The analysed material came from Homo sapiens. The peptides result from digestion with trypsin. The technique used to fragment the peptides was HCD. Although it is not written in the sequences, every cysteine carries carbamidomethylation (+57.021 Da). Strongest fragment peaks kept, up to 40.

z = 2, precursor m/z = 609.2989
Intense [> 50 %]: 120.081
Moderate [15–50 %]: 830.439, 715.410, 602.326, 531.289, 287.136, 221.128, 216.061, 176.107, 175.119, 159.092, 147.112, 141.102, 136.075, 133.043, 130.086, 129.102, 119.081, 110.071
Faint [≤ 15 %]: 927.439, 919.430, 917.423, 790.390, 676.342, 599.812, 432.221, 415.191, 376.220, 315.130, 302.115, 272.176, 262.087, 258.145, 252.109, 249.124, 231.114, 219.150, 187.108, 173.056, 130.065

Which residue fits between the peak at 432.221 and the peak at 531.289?
The distance between the peaks is 99.068, which fits the residue mass of valine (V), 99.068.

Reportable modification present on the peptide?
None.

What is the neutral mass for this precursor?
1216.583 Da = 2 × (m/z − 1.00728).

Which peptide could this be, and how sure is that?
GGSWDLAVQER
Reliability: confident, 99%
Competing matches: none in contention

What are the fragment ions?
175.119 y1+
432.221 y3+
531.289 y4+
602.326 y5+
715.410 y6+
830.439 y7+
287.136 y2-NH3+
415.191 y3-NH3+
159.092 immonium W

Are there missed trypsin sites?
No missed sites.